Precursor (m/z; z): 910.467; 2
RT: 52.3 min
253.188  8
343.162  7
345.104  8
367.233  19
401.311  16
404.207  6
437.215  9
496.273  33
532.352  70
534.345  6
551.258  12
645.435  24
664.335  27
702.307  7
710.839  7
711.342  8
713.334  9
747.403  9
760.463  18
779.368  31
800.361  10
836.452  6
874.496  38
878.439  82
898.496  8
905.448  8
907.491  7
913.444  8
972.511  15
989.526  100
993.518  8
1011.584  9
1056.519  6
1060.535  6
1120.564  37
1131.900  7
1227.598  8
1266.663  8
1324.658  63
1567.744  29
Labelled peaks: 253.19 [b2+] | 367.23 [b3+] | 496.27 [b4+] | 713.33 [y6+] | 747.40 [b7-H2O+] | 800.36 [y7+] | 836.45 [b8+] | 907.49 [b9+] | 913.44 [y8+] | 1227.60 [y12+] | 1324.66 [y13+] | 1567.74 [y15+]
Likeliest peptide: [Delta:H(2)C(2)]-IINEPTAAALSYGMTNK, 0.85
Modifications: an acetaldehyde adduct on the N-terminus
Theoretical neutral mass: 1818.9186 Da
Matched intensity: 26%
Precursor neutral mass: 1818.919 Da
Order not fixed by the main ion series: I1-I2, T6-A8, Y12-K17

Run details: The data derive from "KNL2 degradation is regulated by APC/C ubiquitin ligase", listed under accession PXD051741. The sample analysed here came from Arabidopsis thaliana. Conditions of this sample: extract: IgG bead affinity purification, in-gel tryptic digest. The proteins had been digested by trypsin. The mass spectrometer was maXis.